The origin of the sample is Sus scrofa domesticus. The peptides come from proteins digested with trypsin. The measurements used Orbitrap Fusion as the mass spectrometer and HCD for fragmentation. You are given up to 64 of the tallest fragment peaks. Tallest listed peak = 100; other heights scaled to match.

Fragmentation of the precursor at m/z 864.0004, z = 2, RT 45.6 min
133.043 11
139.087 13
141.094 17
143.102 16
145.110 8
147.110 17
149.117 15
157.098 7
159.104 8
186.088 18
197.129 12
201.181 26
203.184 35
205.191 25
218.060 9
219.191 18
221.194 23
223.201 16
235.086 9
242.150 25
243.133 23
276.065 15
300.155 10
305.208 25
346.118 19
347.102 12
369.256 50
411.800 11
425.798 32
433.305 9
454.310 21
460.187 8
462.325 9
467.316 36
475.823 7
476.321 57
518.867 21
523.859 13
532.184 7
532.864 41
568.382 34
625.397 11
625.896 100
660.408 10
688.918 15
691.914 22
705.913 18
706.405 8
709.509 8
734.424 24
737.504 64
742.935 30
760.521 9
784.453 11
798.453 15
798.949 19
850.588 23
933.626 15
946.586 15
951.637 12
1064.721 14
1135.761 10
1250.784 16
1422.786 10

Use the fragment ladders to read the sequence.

For precursor m/z 864.0004 and charge 2+: neutral mass 1725.986 Da.

Take a proton (1.007) as the start and read the b series from the N-terminus:
b1 737.504: +736.497 = K(+304.21) with the terminal +304.21
b2 850.588: +113.084 = L/I
b3 951.637: +101.049 = T
b4 1064.721: +113.084 = L/I
b5 1135.761: +71.040 = A
b6 1250.784: +115.023 = D
Step from the final b ion to the whole peptide (MH+ - H2O): 458.20 = a gap of unknown composition

Partial sequence: [iTRAQ8plex]-K[iTRAQ8plex]LTLAD[gap 458.20]. L is written for L/I.

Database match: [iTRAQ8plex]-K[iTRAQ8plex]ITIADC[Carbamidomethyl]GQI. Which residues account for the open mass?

The gap of 458.20 is C[Carbamidomethyl]GQI, calculated 458.195.
Calculated mass 1725.991 Da; observed 1725.986 Da.

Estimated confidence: almost certain
Explained peaks: {"b1": 737.504, "b2": 850.588, "b3": 951.637, "b4": 1064.721, "b5": 1135.761, "b5^2": 568.382, "b6": 1250.784, "b6^2": 625.896, "b7^2": 705.913, "b8^2": 734.424, "b9^2": 798.453, "y2-18": 242.150, "y2-17": 243.133, "y3-17": 300.155, "y4-17": 460.187, "b3-18": 933.626, "a1": 709.509, "internal C[Carbamidomethyl]GQ": 346.118, "internal ADC[Carbamidomethyl]": 347.102, "imm. C(cam)": 133.043, "b9^2 13C": 798.949}